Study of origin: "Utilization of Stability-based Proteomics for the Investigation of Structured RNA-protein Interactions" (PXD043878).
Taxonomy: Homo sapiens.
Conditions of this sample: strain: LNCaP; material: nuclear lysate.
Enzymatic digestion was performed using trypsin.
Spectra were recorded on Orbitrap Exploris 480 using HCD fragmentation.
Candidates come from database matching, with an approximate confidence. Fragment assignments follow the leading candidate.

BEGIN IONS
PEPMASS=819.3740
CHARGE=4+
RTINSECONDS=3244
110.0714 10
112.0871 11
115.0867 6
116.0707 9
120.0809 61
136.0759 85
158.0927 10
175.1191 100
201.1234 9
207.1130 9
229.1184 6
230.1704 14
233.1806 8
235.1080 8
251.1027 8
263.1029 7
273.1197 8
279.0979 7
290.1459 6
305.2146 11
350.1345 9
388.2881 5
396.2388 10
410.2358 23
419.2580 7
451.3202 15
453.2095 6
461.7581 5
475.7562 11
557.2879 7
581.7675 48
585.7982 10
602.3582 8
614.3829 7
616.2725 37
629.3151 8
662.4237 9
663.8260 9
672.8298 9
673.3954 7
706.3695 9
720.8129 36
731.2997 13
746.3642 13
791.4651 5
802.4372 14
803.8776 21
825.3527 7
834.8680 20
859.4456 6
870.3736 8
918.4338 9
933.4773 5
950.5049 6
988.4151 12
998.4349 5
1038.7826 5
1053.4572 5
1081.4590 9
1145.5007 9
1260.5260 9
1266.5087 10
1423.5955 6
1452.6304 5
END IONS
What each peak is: y1 = 175.1191, y2 = 290.1459, y3 = 453.2095, y4 = 616.2725, y5 = 731.2997, y8^2 = 581.7675, y10^2 = 720.8129, y12^2 = 834.8680, y17^2 = 1081.4590, b5^2 = 410.2358, b6 = 950.5049, b6^2 = 475.7562, b7^2 = 557.2879, b8^2 = 585.7982, b9^2 = 629.3151, b10^2 = 672.8298, b11^2 = 746.3642, b12^2 = 803.8776, y1-NH3 = 158.0927, y2-NH3 = 273.1197, y6-NH3 = 870.3736, y7-NH3 = 998.4349, y8-NH3 = 1145.5007, y9-NH3 = 1260.5260, y10-NH3 = 1423.5955, b3-NH3 = 602.3582, b4-NH3 = 673.3954, b5-NH3 = 802.4372, b6-NH3 = 933.4773, b10-H2O^2 = 663.8260, int DL-CO = 201.1234, int SF-CO = 207.1130, int DL = 229.1184, int SF = 235.1080, int DY-CO = 251.1027, int FD = 263.1029, int DY = 279.0979, int SFD = 350.1345, R-NH3 immonium = 112.0871, F immonium = 120.0809, Y immonium = 136.0759, whole tag = 305.2146
Candidate peptides: {"(tmtpro)-RSAAEMYGSSFDLDYDFQRDYYDR": 0.99}
PTMs: a TMTpro tag on the N-terminus
Elemental formula: C138[13C]7H205N35[15N]2O48S
Error: +1.1 ppm
Matched intensity: 80%
Cleavages seen: 15 of 23
Protein: Isoform C1 of Heterogeneous nuclear ribonucleoproteins C1/C2 (HNRNPC, P07910-2)
Species: Homo sapiens
Residues whose order the peaks leave open: R1-E5, L13-D14, Y15-D16, F17-R19